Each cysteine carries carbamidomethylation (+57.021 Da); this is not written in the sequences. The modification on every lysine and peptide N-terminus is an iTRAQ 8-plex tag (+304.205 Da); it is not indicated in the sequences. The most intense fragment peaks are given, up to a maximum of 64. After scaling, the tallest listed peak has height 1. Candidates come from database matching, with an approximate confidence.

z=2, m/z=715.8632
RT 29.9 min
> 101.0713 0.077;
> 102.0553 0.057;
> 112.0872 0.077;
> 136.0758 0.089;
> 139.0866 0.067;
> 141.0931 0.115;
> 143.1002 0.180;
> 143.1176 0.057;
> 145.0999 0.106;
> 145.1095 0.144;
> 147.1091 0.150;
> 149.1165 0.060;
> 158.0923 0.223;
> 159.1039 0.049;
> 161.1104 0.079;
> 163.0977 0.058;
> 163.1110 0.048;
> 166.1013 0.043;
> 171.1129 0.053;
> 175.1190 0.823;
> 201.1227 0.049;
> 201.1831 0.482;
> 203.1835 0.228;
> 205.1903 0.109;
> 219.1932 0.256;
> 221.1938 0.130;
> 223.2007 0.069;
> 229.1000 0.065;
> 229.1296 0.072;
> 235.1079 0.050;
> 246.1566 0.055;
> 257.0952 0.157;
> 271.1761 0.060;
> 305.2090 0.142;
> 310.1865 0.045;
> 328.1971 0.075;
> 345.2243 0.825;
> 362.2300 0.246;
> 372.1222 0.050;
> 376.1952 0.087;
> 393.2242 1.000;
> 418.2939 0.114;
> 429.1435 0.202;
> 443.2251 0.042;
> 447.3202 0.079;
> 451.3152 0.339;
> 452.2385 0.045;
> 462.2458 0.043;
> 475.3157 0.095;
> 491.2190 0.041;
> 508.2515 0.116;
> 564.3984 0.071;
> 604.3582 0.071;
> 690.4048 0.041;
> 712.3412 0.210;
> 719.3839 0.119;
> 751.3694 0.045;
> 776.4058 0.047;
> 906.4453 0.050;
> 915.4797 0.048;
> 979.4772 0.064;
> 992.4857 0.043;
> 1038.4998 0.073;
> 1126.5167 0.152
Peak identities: imm E 102.06, imm R-NH3 112.09, y1-NH3 158.09, y1 175.12, y2-NH3 229.13, y2 246.16, intact tag 305.21, b1 362.23, y3-NH3 376.20, y3 393.22, a2 447.32, b2 475.32, y4-NH3 491.22, y4 508.25, b3 604.36, y6 712.34, b4 719.38, b5 776.41, b7 1038.50
Match: GLEDGFN(+0.98)FAR
ID confidence: 99%
Modified residues: deamidation on N7
Calculated mass: 1429.7144 Da
Matched intensity: 41%
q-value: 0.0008
From protein: Uncharacterized protein (MAE_07360, B0JQ99)
Location: 64-73
Neutral mass: 1429.712 Da
Residues whose order the peaks leave open: none

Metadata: The sample comes from Microcystis aeruginosa. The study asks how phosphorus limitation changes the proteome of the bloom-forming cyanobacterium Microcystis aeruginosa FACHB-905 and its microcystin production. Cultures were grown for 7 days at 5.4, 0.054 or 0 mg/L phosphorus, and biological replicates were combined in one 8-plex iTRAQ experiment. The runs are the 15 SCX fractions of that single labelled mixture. Sample details: strain: FACHB-905; material: cells; medium: BG-11 with varied phosphorus; time: 7 days; mixed conditions: phosphorus 5.4 mg/L (2 replicates), 0.054 mg/L (3 replicates), 0 mg/L (3 replicates); fraction: SCX fraction 5. Digestion: trypsin. Instrument used: Q Exactive HF. Fragmentation used: HCD.